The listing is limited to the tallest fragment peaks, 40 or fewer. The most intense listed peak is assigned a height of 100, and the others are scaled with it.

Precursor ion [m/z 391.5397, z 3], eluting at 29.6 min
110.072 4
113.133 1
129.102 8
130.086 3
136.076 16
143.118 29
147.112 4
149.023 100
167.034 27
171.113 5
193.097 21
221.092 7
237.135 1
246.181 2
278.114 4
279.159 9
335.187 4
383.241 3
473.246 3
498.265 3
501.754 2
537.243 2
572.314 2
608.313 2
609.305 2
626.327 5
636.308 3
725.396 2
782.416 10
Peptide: AVGYGVQDHVK [near certain, 99%]
Molecular formula: C52H81N15O16
Monoisotopic mass: 1171.5986 Da
Explained intensity: 38%
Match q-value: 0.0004
Neutral mass: 1171.597 Da
Stretches of unproven order: A1-V2
Fragment ions:
a2: 143.118
imm. Y: 136.076
y7: 782.416
y1-H2O: 129.102
b2: 171.113
y5: 626.327
internal GYG: 278.114
y1: 147.112
imm. H: 110.072
y8^2: 473.246
y3: 383.241
y1-NH3: 130.086
y4: 498.265
y5-H2O: 608.313
y2: 246.181
y9^2: 501.754
y5-NH3: 609.305
y6: 725.396

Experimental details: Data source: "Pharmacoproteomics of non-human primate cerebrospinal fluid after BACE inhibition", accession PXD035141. The sample was sourced from Macaca mulatta. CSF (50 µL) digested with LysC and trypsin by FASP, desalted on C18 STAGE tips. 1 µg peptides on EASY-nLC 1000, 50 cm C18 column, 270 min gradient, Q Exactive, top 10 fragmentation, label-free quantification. The sample: material: cerebrospinal fluid. Cleaved with trypsin. Precursors were fragmented using HCD; instrument: Q Exactive.